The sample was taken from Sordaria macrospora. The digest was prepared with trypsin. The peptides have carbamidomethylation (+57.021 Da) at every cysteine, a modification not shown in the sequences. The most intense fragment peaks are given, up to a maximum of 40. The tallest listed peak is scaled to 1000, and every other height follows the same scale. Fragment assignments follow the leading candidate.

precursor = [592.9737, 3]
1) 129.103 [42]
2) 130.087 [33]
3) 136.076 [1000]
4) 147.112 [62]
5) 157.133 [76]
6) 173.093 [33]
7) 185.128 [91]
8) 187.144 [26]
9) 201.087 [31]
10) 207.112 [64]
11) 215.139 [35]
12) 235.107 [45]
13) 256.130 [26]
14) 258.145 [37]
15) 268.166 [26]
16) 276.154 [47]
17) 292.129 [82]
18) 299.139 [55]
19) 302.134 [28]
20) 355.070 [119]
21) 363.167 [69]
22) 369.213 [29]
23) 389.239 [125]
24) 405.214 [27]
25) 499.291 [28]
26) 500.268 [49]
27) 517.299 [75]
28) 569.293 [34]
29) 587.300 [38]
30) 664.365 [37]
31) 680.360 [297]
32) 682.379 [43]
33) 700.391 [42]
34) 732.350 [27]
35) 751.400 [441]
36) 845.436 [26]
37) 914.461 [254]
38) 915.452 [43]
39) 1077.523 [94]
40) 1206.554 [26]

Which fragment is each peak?
m/z 147.112: y1
m/z 276.154: y2
m/z 389.239: y3
m/z 517.299: y4
m/z 680.360: y5
m/z 751.400: y6
m/z 914.461: y7
m/z 1077.523: y8
m/z 1206.554: y9
m/z 185.128: b2
m/z 700.391: b7
m/z 129.103: y1-18
m/z 130.087: y1-17
m/z 258.145: y2-18
m/z 499.291: y4-18
m/z 500.268: y4-17
m/z 682.379: b7-18
m/z 845.436: b8-18
m/z 157.133: a2
m/z 587.300: p-17(3+)
m/z 173.093: internal-TA
m/z 187.144: internal-LT-28
m/z 201.087: internal-AE
m/z 207.112: internal-YA-28
m/z 215.139: internal-LT
m/z 235.107: internal-YA
m/z 292.129: internal-YQ
m/z 302.134: internal-TAE
m/z 363.167: internal-AYQ
m/z 405.214: internal-YQL
m/z 136.076: immonium Y

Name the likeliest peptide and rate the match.
LALTTAEYYAYQLEK (prob. 99%)

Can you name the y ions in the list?
y1, y2, y3, y4, y5, y6, y7, y8 and y9.

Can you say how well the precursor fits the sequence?
Compared with the calculated m/z (592.9733), the error amounts to +0.6 ppm.